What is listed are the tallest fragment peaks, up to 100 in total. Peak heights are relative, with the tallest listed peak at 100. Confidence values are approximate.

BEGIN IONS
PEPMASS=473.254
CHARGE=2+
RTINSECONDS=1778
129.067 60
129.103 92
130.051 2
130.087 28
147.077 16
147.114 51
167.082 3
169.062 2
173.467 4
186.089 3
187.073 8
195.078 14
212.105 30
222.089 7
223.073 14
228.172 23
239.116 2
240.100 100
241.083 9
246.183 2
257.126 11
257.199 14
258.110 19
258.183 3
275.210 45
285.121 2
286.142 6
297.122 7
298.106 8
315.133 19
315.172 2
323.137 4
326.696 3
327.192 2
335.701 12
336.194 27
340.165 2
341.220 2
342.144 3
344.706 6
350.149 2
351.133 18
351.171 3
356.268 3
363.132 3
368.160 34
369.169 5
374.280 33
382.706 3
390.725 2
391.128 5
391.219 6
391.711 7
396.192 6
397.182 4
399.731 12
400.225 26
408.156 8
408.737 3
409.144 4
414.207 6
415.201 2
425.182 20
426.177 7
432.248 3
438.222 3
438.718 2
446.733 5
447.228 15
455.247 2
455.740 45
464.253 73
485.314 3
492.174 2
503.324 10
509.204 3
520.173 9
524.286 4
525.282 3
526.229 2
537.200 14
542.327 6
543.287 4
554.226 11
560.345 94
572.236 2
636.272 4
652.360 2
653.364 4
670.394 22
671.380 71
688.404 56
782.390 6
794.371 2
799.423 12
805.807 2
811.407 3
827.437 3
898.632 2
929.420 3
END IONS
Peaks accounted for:
ion	m/z
y1	147.114
y2	275.210
y3	374.280
y4	503.324
y5	560.345
y6	688.404
y6++	344.706
y7++	408.737
b2	258.110
b5	572.236
y1-H2O	129.103
y1-NH3	130.087
y2-H2O	257.199
y2-NH3	258.183
y3-H2O	356.268
y4-H2O	485.314
y6-H2O	670.394
y6-NH3	671.380
y6-H2O++	335.701
y6-NH3++	336.194
y7-H2O++	399.731
y7-NH3++	400.225
b2-H2O	240.100
b2-NH3	241.083
b3-H2O	368.160
b4-H2O	425.182
b5-H2O	554.226
parent-H2O++	464.253
internal GE-H2O	169.062
internal QG	186.089
internal GE	187.073
internal VK	228.172
internal QQ	257.126
internal GEV	286.142
internal QGE-H2O	297.122
internal QGE	315.133
Peptide call: EQQGEVKK [very strong]
PTMs: none | Elemental formula: C39H68N12O15 | Theoretical neutral mass: 944.4927 Da | Matched intensity: 69% | Bonds covered: 7 of 7 | From protein: Cell growth-regulating nucleolar protein (LYAR, Q9NX58) | Taxon: Homo sapiens | Specificity: one end was not made by the enzyme | Order taken from the database: none

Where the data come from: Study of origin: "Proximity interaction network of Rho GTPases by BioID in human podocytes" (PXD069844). Sample organism: Homo sapiens. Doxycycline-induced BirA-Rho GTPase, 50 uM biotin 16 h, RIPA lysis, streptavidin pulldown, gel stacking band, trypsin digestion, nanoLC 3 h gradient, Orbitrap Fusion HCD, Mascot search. Sample conditions: material: immortalized podocytes, streptavidin pulldown; treatment: BioID bait Rac1; genotype: wild type. Proteins were subjected to digestion with trypsin. The peptides were measured on Orbitrap Fusion.